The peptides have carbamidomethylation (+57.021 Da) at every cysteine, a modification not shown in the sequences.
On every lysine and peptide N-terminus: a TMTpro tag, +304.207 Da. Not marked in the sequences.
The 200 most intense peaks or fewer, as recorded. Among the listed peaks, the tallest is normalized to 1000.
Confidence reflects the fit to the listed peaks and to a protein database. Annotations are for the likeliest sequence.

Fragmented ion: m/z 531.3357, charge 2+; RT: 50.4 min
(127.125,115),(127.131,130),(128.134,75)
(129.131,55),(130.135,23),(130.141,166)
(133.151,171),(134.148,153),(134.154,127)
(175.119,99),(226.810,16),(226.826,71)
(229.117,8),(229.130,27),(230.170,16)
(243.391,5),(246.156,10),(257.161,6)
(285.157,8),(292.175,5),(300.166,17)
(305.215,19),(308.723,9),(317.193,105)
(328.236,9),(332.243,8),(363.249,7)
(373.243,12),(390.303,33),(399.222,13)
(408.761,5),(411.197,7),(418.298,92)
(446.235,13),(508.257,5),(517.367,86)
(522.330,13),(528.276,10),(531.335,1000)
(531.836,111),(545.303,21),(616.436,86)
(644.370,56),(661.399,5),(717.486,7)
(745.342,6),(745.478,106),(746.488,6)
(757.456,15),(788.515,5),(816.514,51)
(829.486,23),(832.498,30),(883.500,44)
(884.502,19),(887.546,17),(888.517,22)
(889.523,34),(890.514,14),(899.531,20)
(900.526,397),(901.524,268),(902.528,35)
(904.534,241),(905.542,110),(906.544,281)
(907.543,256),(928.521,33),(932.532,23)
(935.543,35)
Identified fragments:
175.119  y1 +R
246.156  y2 +A
317.193  y3 +A
446.235  y4 +E
545.303  y5 +V
644.370  y6 +V
418.298  b1 +I
517.367  b2 +V
616.436  b3 +V
745.478  b4 +E
816.514  b5 +A
887.546  b6 +A
229.130  y2-NH3
300.166  y3-NH3
528.276  y5-NH3
390.303  a1
717.486  a4
788.515  a5
522.330  prec-H2O(2+)
531.335  prec(2+)
399.222  internal VVEA
305.215  whole tag
127.125  reporter ion
127.131  reporter ion
128.134  reporter ion
129.131  reporter ion
130.135  reporter ion
130.141  reporter ion
133.151  reporter ion
134.148  reporter ion
134.154  reporter ion
531.836  prec(2+)+i
746.488  b4+i
Rank 1: IVVEAAR (0.99)
Molecular formula: C41[13C]7H85N11[15N]2O13
Share of listed intensity explained: 59%
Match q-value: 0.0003
Measured neutral mass: 1060.657 Da
Order taken from the database: none

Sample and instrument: The peptides come from proteins digested with trypsin. Instrument of acquisition: Orbitrap Fusion Lumos.